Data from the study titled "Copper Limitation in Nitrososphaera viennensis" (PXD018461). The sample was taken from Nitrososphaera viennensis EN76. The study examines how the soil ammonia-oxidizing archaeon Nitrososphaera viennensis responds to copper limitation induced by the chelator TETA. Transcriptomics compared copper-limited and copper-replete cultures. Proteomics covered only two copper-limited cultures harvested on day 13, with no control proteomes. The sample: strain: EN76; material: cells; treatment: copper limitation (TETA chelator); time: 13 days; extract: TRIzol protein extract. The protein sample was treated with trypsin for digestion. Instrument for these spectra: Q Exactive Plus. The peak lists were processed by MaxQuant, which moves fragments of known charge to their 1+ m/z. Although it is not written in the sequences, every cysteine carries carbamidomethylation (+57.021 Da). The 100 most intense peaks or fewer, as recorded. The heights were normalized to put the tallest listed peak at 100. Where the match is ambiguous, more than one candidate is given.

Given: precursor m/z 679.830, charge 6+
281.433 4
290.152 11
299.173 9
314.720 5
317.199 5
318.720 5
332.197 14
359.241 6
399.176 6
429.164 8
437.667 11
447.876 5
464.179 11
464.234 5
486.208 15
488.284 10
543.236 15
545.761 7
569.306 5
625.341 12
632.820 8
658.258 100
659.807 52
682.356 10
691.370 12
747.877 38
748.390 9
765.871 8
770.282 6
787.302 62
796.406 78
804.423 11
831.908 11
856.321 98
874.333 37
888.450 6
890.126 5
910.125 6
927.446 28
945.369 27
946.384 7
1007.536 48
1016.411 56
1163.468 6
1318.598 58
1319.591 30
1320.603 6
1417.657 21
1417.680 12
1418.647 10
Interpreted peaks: y3 +LAR at 359.241, y4 +E at 488.284, y5 +H at 625.341, y7 +GN at 796.406, y8 +M at 927.446, y8++ at 464.234, y9++ +Y at 545.761, y12 +GGN at 1318.598, y12++ at 659.807, y13 +V at 1417.657, y14++ +L at 765.871, b3 +HNF at 399.176, b4 +S at 486.208, b5 +G at 543.236, b6 +D at 658.258, b7 +E at 787.302, b8 +S at 874.333, b8++ at 437.667, b9 +A at 945.369, b10 +A at 1016.411, b11 +F at 1163.468, b7-NH3 at 770.282, b8-H2O at 856.321, b8-NH3++ at 429.164, b9-H2O++ at 464.179, internal-AAF at 290.152, internal-LAN at 299.173, internal-AFL at 332.197, y12 iso1 at 1319.591, y12 iso2 at 1320.603
Possible sequences: {"HNFSGDESAAFLANMDTLKIHLMLVGGNYMGNHELAR": "99%"}
Modifications: none
Calculated monoisotopic mass: 4072.9346 Da
Intensity explained: 78%
Cleavages seen: 18 of 36
Taxon: Nitrososphaera viennensis
Observed mass: 4072.936 Da